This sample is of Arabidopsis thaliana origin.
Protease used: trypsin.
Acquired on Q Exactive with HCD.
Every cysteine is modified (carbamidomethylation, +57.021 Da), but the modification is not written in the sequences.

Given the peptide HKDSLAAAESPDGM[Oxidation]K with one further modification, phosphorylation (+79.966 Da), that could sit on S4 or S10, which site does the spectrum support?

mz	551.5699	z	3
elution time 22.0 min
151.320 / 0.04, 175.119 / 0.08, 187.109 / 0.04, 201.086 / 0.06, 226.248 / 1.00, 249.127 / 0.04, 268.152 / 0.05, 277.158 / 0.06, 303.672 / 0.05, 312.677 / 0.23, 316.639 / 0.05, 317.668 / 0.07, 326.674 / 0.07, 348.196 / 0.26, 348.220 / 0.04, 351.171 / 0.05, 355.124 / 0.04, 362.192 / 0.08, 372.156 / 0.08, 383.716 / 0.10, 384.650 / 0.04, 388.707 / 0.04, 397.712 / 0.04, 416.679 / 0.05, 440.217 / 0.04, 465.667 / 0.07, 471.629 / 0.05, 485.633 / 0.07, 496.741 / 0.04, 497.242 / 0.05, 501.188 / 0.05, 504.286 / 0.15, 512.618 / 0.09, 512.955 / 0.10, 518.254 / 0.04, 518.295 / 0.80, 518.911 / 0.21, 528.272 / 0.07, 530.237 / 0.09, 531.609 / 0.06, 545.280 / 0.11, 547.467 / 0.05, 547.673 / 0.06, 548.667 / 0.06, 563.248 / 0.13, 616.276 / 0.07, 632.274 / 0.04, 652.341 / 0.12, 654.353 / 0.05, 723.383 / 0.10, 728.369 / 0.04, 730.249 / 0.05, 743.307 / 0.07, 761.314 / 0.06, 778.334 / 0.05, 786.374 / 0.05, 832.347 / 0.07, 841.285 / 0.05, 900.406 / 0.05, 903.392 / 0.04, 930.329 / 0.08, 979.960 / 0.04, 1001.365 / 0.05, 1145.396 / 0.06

The modification must be on S10, not on S4, to fit b6 at 652.341, b7 at 723.383 and y8 at 930.329. The site is S10, and the peptide is written HKDSLAAAES[Phospho]PDGM[Oxidation]K.

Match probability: 0.99
Assigned peaks: 518.91 parent-H3PO4^3 | 563.25 y5 | 652.34 b6 | 723.38 b7 | 530.24 parent-CH4SO^3 | 930.33 y8 | 362.19 b7^2 | 465.67 y8^2 | 317.67 b6-H2O^2 | 832.35 y8-H3PO4 | 326.67 b6^2 | 761.31 y7-H3PO4 | 1001.37 y9 | 316.64 y6-H3PO4^2 | 841.29 y7-H2O | 416.68 y8-H3PO4^2 | 501.19 y9^2 | 730.25 y6 | 351.17 y3 | 397.71 b8^2 | 632.27 y6-H3PO4 | 496.74 b10-H3PO4^2 | 903.39 y9-H3PO4 | 388.71 b8-H2O^2